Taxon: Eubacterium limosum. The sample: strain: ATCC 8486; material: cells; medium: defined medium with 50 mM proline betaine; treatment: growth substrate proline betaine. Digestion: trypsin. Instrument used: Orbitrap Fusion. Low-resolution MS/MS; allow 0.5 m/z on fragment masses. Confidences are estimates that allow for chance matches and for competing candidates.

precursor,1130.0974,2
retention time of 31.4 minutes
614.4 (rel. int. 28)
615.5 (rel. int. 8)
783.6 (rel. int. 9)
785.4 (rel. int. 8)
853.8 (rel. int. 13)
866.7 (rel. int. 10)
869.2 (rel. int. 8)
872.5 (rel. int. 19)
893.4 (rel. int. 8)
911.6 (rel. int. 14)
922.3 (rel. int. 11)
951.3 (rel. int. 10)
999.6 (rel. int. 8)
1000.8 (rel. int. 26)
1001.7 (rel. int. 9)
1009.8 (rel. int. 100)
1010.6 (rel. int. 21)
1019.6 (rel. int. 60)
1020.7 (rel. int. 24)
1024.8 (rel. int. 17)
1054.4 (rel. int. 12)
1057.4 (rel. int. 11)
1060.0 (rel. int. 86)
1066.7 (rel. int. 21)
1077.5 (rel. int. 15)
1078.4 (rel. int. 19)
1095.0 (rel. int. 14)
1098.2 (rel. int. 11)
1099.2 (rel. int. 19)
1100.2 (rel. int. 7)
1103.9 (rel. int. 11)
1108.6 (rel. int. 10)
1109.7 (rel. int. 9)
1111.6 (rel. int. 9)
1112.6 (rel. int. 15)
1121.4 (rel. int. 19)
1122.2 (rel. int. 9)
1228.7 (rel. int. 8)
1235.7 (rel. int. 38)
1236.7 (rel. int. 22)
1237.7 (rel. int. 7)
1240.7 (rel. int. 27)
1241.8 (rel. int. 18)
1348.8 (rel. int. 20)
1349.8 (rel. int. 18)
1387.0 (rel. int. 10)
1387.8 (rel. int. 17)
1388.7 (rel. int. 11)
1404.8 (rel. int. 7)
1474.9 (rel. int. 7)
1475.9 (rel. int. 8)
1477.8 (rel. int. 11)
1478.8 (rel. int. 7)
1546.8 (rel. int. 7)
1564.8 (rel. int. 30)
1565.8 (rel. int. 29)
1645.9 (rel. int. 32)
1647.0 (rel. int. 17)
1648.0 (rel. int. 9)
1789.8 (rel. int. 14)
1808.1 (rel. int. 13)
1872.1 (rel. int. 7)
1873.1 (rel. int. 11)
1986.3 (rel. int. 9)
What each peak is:
614.4: y5+
785.4: y7+ +GN
872.5: y8+ +S
1019.6: y9+ +F
1235.7: y11+ +TD
1348.8: y12+ +L
1477.8: y13+ +E
1564.8: y14+ +S
1009.8: y19++
911.6: b9+
1024.8: b10+ +L
1240.7: b12+ +TD
1387.8: b13+ +F
1474.9: b14+ +S
1645.9: b16+ +GN
1872.1: b18+ +PE
1546.8: y14-H2O+
1108.6: b11-NH3+
1121.4: precursor-H2O++
615.5: y5+ iso1
1020.7: y9+ iso1
1109.7: b11-NH3+ iso1
1236.7: y11+ iso1
1241.8: b12+ iso1
1349.8: y12+ iso1
1388.7: b13+ iso1
1475.9: b14+ iso1
1478.8: y13+ iso1
1565.8: y14+ iso1
1647.0: b16+ iso1
Top candidate: KLPLGSVSELTDFSGNPELQK [confident, 99%]
Molecular formula: C100H163N25O34 | Mass error: +0.4 ppm | Backbone bonds with an ion: 10 of 20 | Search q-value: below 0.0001 | Observed mass: 2258.180 Da